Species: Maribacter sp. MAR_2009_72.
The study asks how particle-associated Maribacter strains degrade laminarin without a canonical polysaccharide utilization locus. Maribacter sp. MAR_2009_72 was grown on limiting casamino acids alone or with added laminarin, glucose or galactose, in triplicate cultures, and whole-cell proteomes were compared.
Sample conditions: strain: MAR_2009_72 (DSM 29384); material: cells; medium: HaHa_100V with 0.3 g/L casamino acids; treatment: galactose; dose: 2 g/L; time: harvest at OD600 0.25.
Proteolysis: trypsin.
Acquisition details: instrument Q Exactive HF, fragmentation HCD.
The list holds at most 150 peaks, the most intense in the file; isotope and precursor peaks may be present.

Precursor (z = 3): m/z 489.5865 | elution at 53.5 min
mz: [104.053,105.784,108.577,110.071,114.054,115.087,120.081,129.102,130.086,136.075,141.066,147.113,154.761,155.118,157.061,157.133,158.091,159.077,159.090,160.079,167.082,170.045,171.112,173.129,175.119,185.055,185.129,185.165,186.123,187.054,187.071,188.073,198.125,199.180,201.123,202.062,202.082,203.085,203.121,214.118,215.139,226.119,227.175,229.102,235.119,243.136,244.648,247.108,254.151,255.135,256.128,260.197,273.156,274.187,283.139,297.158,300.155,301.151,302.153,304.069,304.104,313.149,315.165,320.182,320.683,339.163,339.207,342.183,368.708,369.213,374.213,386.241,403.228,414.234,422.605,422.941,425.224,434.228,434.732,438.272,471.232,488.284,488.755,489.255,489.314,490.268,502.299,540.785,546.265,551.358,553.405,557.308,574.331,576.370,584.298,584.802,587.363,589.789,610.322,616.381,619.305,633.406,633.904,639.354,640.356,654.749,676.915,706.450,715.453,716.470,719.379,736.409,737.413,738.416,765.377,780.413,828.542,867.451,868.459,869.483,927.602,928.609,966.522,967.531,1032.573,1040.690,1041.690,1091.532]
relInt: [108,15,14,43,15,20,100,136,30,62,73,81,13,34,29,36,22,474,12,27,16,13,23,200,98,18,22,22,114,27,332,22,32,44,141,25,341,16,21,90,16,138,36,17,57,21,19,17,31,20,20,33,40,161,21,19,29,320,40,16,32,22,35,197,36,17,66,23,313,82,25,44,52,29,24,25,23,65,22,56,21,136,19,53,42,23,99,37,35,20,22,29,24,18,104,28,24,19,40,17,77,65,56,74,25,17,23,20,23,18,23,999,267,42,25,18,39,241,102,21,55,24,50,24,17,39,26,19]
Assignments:
175.119,y1 +R
274.187,y2 +V
403.228,y3 +E
502.299,y4 +V
639.354,y5 +H
320.182,y5++
736.409,y6 +P
368.708,y6++
867.451,y7 +M
434.228,y7++
966.522,y8 +V
540.785,y9++ +N
584.298,y10++ +S
187.071,b2 +DA
300.155,b3 +L
158.091,y1-NH3
719.379,y6-NH3
425.224,y7-H2O++
159.077,a2
157.133,internal AL-CO
185.129,internal AL
186.123,internal NV-CO
202.082,internal SN
214.118,internal NV
229.102,internal MP
235.119,internal PH
283.139,internal SNV-H2O
301.151,internal SNV
315.165,internal LSN
414.234,internal LSNV
104.053,imm(M)
110.071,imm(H)
160.079,a2 M+1
188.073,b2 M+1
203.085,internal SN M+1
302.153,internal SNV M+1
320.683,y5++ M+1
369.213,y6++ M+1
434.732,y7++ M+1
584.802,y10++ M+1
640.356,y5 M+1
737.413,y6 M+1
738.416,y6 M+2
868.459,y7 M+1
967.531,y8 M+1
Likeliest peptide: DALSNVMPHVEVR - secure, 99%
Modified residues: none
Formula: C62H103N19O20S
Mass error: +2.0 ppm
Explained intensity: 63%
Order not fixed by the main ion series: D1-A2
Likely also present: ISPQIVIKVPMIK [z=3] - y1 147.113, b2 201.123, y2 260.197, y6 715.453, y7 828.542, y8 927.602, y9 1040.690